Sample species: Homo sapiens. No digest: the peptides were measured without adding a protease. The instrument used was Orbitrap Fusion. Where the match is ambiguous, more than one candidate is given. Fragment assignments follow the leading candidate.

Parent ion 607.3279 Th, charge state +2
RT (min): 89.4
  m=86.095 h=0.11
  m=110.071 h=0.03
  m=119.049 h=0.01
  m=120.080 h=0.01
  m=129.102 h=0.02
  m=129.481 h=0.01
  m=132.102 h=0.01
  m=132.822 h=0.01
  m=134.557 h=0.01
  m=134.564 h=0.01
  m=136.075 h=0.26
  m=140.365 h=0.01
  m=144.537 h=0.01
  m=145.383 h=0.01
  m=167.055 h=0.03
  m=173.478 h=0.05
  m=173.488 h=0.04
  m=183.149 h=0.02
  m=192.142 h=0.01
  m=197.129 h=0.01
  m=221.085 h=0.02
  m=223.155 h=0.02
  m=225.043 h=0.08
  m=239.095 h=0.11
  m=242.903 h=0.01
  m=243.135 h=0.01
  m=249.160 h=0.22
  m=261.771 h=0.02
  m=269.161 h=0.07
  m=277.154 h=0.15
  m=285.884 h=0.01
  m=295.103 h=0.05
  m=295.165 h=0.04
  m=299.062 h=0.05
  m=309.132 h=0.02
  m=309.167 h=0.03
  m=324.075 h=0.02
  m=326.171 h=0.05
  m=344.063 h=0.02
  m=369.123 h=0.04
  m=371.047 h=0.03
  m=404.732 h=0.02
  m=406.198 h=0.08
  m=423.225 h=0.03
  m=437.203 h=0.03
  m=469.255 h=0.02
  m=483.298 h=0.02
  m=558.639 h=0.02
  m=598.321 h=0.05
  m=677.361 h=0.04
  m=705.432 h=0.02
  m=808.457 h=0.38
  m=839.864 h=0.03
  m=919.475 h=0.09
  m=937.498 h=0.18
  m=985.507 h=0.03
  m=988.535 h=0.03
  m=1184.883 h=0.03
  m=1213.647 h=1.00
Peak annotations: 86.095 = imm. L/I; 110.071 = imm. H; 132.102 = y1; 136.075 = imm. Y; 243.135 = int. LE; 249.160 = a2; 269.161 = y2; 277.154 = b2; 326.171 = int. PLD; 404.732 = y7^2; 406.198 = b3; 469.255 = y8^2; 483.298 = y4; 598.321 = y5; 677.361 = int. PLDLTH; 808.457 = y7; 937.498 = y8; 1213.647 = p
Proposed sequence: YLEPLDLTHI
Match confidence: 99%
Molecular formula: C57H88N12O17; Share of listed intensity explained: 70%; Bonds covered: 6 of 9; Neutral mass: 1212.641 Da; Order not shown by the fragments: Y1-L2, P4-L5, L7-T8